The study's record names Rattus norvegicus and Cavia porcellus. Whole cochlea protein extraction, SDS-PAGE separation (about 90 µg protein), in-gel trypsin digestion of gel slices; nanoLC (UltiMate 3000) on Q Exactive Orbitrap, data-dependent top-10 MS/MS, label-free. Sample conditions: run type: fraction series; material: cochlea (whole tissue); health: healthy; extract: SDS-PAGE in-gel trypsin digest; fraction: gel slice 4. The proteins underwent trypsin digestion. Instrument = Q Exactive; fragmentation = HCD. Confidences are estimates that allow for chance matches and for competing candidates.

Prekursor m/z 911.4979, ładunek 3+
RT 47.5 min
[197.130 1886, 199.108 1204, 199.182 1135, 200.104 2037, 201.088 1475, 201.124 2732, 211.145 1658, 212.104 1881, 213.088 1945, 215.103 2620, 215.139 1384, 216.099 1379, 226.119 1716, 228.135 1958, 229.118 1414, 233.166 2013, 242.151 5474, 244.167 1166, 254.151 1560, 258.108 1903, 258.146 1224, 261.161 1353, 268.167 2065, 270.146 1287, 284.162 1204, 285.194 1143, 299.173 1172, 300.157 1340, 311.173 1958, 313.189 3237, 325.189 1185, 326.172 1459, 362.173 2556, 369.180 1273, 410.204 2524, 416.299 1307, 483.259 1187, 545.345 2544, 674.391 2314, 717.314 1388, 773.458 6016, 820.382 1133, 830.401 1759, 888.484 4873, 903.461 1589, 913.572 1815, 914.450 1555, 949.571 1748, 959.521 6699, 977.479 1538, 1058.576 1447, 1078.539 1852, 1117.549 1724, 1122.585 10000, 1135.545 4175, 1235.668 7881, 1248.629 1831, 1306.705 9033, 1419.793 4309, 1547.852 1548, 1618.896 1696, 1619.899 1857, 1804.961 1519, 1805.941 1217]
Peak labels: 416.299 is y3 +LKR | 545.345 is y4 +E | 674.391 is y5 +E | 773.458 is y6 +V | 888.484 is y7 +D | 959.521 is y8 +A | 1122.585 is y9 +Y | 1235.668 is y10 +L | 1306.705 is y11 +A | 1419.793 is y12 +L | 1547.852 is y13 +Q | 1618.896 is y14 +A | 1804.961 is y16 +GE | 242.151 is b3 +AGL | 313.189 is b4 +A | 483.259 is b6-H2O | 285.194 is a4 | 200.104 is internal AQ | 201.088 is internal EA | 201.124 is internal TV | 215.103 is internal DV | 216.099 is internal QS | 228.135 is internal VQ | 229.118 is internal VE | 258.108 is internal GEA | 258.146 is internal SLG | 300.157 is internal LGE | 1619.899 is y14 M+1
Candidate: AGLASTVQSLGEAQLALYADVEELKR
ID confidence: very strong
PTMs: none | Elemental formula: C119H198N32O41 | Theoretical neutral mass: 2731.4392 Da | Explained intensity: 60% | Backbone bonds with an ion: 15 of 25 | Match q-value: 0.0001 | Taxon: Cavia porcellus | Order not fixed by the main ion series: A1-L3, S5-L10, G11-E12, L24-R26